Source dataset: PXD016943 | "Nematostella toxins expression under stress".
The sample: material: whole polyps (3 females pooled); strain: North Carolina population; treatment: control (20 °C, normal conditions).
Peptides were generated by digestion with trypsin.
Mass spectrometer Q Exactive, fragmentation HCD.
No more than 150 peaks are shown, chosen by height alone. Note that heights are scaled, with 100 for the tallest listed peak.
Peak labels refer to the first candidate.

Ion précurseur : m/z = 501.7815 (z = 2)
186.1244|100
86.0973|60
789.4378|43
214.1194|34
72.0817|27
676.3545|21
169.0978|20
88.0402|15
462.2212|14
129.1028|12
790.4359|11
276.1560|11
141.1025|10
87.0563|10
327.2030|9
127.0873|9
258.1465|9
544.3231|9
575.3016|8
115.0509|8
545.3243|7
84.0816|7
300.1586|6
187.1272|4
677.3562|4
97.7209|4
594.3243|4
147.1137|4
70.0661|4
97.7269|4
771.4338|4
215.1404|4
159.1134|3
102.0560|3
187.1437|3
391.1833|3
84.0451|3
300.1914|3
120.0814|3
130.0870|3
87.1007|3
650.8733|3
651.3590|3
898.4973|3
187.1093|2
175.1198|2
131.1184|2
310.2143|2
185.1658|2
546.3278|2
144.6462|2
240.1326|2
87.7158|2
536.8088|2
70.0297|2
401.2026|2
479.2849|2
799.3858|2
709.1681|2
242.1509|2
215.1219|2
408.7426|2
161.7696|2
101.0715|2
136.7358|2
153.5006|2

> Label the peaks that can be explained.
immonium V at 72.0817, immonium E-H2O at 84.0451, immonium K-NH3 at 84.0816, immonium L/I at 86.0973, a1 at 87.0563, immonium L/I isotope at 87.1007, immonium D at 88.0402, immonium E at 102.0560, y1-H2O at 129.1028, y1-NH3 at 130.0870, y1 at 147.1137, a2 at 186.1244, a2 isotope at 187.1272, LT-CO internal at 187.1437, b2 at 214.1194, b2 isotope at 215.1219, LT internal at 215.1404, y2-H2O at 258.1465, y2 at 276.1560, IAD internal at 300.1586, b3 at 327.2030, y3 at 391.1833, TIAD internal at 401.2026, y4 at 462.2212, y5 at 575.3016, y6 at 676.3545, y6 isotope at 677.3562, y7-H2O at 771.4338, y7 at 789.4378, y7 isotope at 790.4359

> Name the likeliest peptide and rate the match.
NVLTIADEK 99%

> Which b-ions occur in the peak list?
b2 and b3.

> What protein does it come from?
Macro domain-containing protein (NEMVEDRAFT_v1g201589, A7RST0), residues 276 to 284.

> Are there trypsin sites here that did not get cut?
The peptide contains none.

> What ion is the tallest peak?
m/z 186.1244 is due to a2, that is, the first 2 residues (NV), charge 1+, minus CO.